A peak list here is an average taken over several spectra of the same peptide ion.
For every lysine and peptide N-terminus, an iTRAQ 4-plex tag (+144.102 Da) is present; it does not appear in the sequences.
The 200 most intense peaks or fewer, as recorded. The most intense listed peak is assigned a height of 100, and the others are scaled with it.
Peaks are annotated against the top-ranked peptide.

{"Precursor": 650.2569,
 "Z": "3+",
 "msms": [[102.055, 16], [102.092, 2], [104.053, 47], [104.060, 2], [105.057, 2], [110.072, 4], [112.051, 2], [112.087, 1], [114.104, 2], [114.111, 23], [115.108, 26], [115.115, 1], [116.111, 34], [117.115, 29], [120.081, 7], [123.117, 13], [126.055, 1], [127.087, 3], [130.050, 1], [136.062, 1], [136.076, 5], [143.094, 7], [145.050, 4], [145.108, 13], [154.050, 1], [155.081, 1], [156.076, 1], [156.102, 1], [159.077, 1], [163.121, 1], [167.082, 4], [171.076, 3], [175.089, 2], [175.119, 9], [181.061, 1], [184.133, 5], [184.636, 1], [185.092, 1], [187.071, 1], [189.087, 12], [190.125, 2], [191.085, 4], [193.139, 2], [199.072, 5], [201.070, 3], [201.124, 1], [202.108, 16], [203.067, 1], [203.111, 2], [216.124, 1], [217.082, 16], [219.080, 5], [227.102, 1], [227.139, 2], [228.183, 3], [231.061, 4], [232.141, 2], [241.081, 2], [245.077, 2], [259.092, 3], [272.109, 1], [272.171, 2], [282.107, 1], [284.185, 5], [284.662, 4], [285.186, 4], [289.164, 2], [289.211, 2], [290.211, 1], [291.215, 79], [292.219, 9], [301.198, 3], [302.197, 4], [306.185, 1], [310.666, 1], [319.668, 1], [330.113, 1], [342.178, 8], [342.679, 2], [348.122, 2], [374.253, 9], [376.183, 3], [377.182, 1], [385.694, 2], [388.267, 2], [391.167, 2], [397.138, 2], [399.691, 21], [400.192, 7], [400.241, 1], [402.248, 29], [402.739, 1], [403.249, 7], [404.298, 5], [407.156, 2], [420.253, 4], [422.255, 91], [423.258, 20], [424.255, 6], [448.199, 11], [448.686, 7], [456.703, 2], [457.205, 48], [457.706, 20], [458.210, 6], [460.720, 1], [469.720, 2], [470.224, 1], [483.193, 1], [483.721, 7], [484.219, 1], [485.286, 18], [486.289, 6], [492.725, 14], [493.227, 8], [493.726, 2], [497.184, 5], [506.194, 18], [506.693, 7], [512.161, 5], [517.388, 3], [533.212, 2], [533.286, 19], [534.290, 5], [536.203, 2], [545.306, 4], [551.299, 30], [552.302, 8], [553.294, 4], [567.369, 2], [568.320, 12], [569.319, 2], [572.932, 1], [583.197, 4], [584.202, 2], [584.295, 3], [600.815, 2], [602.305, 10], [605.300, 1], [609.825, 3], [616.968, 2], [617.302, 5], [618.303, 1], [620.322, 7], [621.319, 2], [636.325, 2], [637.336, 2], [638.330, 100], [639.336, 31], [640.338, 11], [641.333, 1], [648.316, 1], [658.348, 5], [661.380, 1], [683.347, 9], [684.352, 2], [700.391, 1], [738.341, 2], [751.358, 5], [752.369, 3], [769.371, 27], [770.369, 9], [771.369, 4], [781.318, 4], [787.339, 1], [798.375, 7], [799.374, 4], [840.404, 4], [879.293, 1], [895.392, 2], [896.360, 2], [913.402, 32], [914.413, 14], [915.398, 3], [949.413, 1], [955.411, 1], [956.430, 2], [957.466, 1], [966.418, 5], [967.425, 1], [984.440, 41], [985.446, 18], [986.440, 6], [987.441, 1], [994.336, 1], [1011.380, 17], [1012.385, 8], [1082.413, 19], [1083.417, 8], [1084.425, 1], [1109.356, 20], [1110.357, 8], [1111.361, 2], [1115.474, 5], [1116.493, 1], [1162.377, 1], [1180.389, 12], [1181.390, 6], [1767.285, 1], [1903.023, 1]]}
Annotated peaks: y(1) +K 291.215, y(2) +M 422.255, y(3) +E 551.299, y(4) +S 638.330, y(4)(2+) 319.668, y(5) +M 769.371, y(6) +A 840.404, b(1) +S 232.141, b(2) +G 289.164, b(3) +L 402.248, b(7) 994.336, b(8) +D 1109.356, b(9) +A 1180.389, y(3)-H2O 533.286, y(4)-H2O 620.322, y(4)-H2O(2+) 310.666, y(5)-H2O 751.358, y(5)-H2O(2+) 376.183, b(4)-H3PO4 485.286, b(6)-H3PO4 781.318, b(7)-H3PO4 896.360, b(8)-H3PO4 1011.380, b(9)-H3PO4 1082.413, b(9)-H2O 1162.377, a(3) 374.253, DA-CO internal 159.077, DA internal 187.071, SE-CO internal 189.087, MS-CO internal 191.085, SE-H2O internal 199.072, MS-H2O internal 201.070, DD-CO internal 203.067, SE internal 217.082, MS internal 219.080, DD internal 231.061, MSE-H2O internal 330.113, MSE internal 348.122, immonium E 102.055, immonium M 104.053, cleaved tag 145.108, reporter 114.104, reporter 114.111, reporter 115.108, reporter 115.115, reporter 116.111, reporter 117.115, immonium M isotope 105.057, y(1) isotope 292.219, b(3) isotope 403.249, y(2) isotope 423.258, y(2) 2nd isotope 424.255, b(4)-H3PO4 isotope 486.289, y(3)-H2O isotope 534.290, y(3) isotope 552.302, y(4)-H2O isotope 621.319, y(4) isotope 639.336, y(4) 2nd isotope 640.338, y(4) 3rd isotope 641.333, y(5)-H2O isotope 752.369, y(5) isotope 770.369, y(5) 2nd isotope 771.369, b(8)-H3PO4 isotope 1012.385, b(9)-H3PO4 isotope 1083.417, b(9)-H3PO4 2nd isotope 1084.425, b(8) isotope 1110.357, b(8) 2nd isotope 1111.361, b(9) isotope 1181.390
Candidate sequences:
1. SGLT[Phospho]T[Phospho]DDDAMSEMK | 99%
Mods: phosphorylation on T4 and phosphorylation on T5
Taxon: Mus musculus
Residues whose order the peaks leave open: T4-D7

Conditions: Source species: Mus musculus. Tandem mass spectra were obtained by HCD.